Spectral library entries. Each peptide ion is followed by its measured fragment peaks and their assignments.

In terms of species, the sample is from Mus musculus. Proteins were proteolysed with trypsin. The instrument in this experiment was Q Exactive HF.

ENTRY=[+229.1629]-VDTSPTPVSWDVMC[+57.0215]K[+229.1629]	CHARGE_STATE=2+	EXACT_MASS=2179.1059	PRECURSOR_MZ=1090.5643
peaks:
[100.097,11];[100.103,10];[110.072,16];[120.081,19];[136.076,17]
[159.092,26] W immonium;[169.134,83] PV-CO internal;[171.113,30] PT-CO internal;[173.150,43];[175.119,24]
[175.157,35];[176.160,46];[181.097,26] PT-H2O internal;[186.153,40];[187.108,14] VS internal
[188.160,83];[197.129,62] PV internal;[199.108,33] PT internal;[229.166,27];[229.186,11]
[230.170,1000] cleaved tag;[246.124,15] SW-CO internal;[248.181,10];[266.150,33] PVS-H2O internal;[268.129,16] TSP-H2O internal
[274.119,29] SW internal;[278.150,19] PTP-H2O internal;[284.161,72] PVS internal;[286.103,14];[286.140,14] TSP internal
[289.162,10];[296.161,14] PTP internal;[301.244,216] a1;[302.114,20] WD internal;[307.143,12]
[313.244,16];[329.238,200] b1;[330.269,11];[346.266,29];[372.281,47]
[376.276,230] y1;[389.145,67] SWD internal;[395.229,26] PTPV internal;[442.246,17];[443.264,14]
[444.266,657] b2;[462.279,11];[470.241,11] PVSW internal;[482.261,15] PTPVS internal;[488.213,24] VSWD internal
[501.288,48];[501.325,12];[517.319,94] a3;[527.303,35] b3-H2O;[536.307,252] y2
[545.313,244] b3;[560.325,26];[567.256,18];[585.267,91] PVSWD internal;[586.339,16]
[588.318,38];[596.325,17];[602.333,22];[604.351,179] a4;[614.336,76] b4-H2O
[623.372,12];[632.346,286] b4;[656.341,12];[667.347,225] y3;[667.397,12]
[684.335,18] PVSWDV internal;[699.388,11];[711.389,22] b5-H2O;[729.401,29] b5;[758.423,13]
[766.417,238] y4;[783.364,22];[786.420,53];[802.451,92] a6;[812.435,55] b6-H2O
[830.447,182] b6;[864.420,14] y5-NH3;[881.443,108] y5;[927.500,13] b7;[998.573,45]
[1026.580,51];[1067.522,66] y6;[1095.594,20] b9-H2O;[1113.602,28] b9;[1154.554,107] y7
[1193.550,11];[1254.624,11];[1350.674,98] y9;[1414.704,54] b11;[1548.778,41] y11
[2022.980,11]
END
Match probability: 0.99

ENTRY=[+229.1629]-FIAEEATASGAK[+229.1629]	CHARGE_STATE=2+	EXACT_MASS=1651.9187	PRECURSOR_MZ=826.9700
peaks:
[101.072,54];[102.056,40] E immonium;[110.072,183];[120.081,25] F immonium;[124.087,92]
[136.076,29];[155.082,31];[159.077,20] AS internal;[171.113,26];[173.150,64]
[175.119,86];[175.156,46];[176.160,58];[181.097,26];[183.077,29] AE-H2O internal
[186.153,45];[188.160,65];[197.129,21];[198.088,34];[199.108,20]
[201.087,29] AE internal;[226.082,42];[229.082,32];[229.167,28];[230.170,1000] cleaved tag
[231.098,29] EE-CO internal;[241.082,28] EE-H2O internal;[243.134,19];[248.181,27];[249.098,25]
[259.093,33] EE internal;[269.125,22];[273.212,42];[297.156,29];[310.140,20]
[325.151,47];[330.129,20] AEE internal;[345.197,151];[349.244,180] a1;[376.276,313] y1
[377.239,457] b1;[393.234,21];[430.286,37] y2-NH3;[442.248,34];[447.313,60] y2
[455.780,63];[458.282,59];[462.329,86] a2;[463.304,31];[470.759,41]
[490.323,234] b2;[499.296,36];[504.335,120] y3;[513.337,40];[530.306,36]
[534.832,22];[561.361,146] b3;[583.341,35];[587.326,61];[591.367,195] y4
[615.330,50];[647.340,97];[648.872,28];[662.406,142] y5;[668.426,19]
[690.403,165] b4;[696.425,27];[698.357,41];[703.414,34];[716.368,48]
[728.417,22];[732.418,57];[741.400,59];[760.424,54];[763.452,93] y6
[769.393,30];[770.398,31];[787.405,39];[791.453,56] a5;[819.447,178] b5
[824.487,20];[832.454,33];[834.490,86] y7;[862.485,20] a6;[870.444,27]
[888.453,39];[890.484,100] b6;[947.506,21];[963.533,75] y8;[973.520,36] b7-H2O
[991.532,69] b7;[1044.562,28] b8-H2O;[1062.570,33] b8;[1092.578,38] y9;[1149.597,19] b9
[1163.614,64] y10;[1276.700,33] y11;[1495.803,41];[1497.815,28];[1498.813,28]
END
Match probability: 0.99